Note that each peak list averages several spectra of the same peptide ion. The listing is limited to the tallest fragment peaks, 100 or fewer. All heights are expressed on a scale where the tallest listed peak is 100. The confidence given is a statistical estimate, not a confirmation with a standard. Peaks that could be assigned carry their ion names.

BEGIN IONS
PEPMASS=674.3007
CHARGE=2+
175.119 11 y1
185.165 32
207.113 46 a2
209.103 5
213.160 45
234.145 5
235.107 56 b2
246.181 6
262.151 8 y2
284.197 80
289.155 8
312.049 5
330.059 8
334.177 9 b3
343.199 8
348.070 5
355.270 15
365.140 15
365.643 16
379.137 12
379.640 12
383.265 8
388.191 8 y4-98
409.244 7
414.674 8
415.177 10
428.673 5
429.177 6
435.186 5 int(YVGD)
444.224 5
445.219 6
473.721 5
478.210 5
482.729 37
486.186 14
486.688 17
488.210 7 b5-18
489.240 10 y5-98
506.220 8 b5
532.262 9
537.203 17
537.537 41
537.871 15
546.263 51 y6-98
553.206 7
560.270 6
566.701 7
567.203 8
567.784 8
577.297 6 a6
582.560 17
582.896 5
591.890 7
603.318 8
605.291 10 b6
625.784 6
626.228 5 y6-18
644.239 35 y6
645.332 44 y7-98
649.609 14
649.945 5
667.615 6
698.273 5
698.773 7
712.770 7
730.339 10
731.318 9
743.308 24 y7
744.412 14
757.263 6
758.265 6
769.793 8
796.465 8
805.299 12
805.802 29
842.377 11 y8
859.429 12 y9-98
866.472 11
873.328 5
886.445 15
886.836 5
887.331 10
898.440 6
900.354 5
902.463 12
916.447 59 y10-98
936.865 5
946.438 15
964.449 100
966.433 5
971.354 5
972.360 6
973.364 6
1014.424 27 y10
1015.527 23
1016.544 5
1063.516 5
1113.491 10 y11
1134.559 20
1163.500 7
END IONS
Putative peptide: AYVGDVVGTGS(+79.97)SR (medium, 65%); or AYVGDVVGTGSS(+79.97)R (very low, 30%)
These differ only in where the modification sits.
Protein: Aconitate hydratase B (acnB, P36683) | Location: 234-246

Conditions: The sample is from Escherichia coli. Fragmentation mode: HCD.